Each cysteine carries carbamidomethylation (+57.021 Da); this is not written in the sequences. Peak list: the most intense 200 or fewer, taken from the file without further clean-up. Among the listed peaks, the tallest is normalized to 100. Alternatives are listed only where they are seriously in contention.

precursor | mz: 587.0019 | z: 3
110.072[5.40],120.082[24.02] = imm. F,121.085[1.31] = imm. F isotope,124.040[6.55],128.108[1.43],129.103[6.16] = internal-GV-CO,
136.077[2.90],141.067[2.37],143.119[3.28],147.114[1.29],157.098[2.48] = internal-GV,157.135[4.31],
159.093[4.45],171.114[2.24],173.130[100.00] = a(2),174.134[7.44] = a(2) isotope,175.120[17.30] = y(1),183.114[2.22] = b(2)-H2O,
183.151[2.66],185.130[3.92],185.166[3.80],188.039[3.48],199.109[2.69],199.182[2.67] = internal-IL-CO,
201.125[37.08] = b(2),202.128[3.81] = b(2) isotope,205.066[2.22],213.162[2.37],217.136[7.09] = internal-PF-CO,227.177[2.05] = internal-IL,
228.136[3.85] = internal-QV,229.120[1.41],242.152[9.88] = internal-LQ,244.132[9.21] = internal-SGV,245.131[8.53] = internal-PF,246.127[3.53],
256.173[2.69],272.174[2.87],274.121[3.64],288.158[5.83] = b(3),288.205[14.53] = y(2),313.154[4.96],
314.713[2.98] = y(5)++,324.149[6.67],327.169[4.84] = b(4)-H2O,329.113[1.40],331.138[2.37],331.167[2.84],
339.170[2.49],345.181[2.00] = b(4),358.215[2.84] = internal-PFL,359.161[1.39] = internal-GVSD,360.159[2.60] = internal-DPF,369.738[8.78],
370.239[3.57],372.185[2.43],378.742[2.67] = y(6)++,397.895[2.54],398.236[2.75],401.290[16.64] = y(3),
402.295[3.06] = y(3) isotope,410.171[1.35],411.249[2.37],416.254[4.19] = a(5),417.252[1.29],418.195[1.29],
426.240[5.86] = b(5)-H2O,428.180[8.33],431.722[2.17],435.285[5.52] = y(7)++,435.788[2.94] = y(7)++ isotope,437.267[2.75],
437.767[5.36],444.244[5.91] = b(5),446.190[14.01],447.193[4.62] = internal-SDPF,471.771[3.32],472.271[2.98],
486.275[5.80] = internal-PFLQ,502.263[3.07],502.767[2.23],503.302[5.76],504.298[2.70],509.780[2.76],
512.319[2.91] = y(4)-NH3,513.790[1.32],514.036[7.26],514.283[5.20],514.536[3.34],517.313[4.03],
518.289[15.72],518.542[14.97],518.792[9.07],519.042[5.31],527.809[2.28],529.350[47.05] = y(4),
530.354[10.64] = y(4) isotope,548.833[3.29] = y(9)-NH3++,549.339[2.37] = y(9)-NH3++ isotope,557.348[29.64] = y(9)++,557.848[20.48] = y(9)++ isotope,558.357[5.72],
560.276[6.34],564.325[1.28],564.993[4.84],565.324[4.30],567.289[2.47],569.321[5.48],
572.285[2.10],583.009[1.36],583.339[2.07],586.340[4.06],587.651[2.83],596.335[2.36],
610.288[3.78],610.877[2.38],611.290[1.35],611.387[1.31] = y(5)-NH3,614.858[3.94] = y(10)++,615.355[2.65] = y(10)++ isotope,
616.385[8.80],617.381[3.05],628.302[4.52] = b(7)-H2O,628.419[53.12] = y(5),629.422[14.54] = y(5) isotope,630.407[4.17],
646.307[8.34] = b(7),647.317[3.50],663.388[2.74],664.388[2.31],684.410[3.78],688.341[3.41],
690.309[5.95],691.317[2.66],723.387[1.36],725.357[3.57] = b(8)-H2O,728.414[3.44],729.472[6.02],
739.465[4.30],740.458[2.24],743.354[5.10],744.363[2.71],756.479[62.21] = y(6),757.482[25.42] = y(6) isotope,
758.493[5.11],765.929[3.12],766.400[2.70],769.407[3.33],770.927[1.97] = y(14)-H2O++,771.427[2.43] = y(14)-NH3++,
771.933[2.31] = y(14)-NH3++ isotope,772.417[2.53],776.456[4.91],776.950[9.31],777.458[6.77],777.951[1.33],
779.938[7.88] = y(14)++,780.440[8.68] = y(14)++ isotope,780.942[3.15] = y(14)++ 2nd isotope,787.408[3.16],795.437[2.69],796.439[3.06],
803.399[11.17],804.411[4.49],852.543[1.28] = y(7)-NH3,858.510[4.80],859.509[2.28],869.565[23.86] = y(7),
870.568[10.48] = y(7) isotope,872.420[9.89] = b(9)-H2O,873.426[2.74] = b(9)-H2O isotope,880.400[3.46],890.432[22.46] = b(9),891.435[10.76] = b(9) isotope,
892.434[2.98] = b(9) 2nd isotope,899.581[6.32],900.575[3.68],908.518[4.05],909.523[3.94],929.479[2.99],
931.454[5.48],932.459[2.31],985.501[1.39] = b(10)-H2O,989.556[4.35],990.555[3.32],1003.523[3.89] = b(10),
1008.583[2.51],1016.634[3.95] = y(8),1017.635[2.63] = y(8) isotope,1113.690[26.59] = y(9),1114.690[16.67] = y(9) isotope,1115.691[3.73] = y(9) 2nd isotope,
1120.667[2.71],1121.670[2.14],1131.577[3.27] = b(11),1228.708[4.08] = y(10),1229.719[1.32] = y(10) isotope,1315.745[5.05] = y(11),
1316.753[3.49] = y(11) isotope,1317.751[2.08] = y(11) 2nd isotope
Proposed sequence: SISGVSDPFLQVQILR [0.99]
Modified residues: none; Theoretical neutral mass: 1757.9676 Da; Precursor neutral mass: 1757.984 Da

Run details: The sample material stems from Homo sapiens. Fragmentation type: HCD.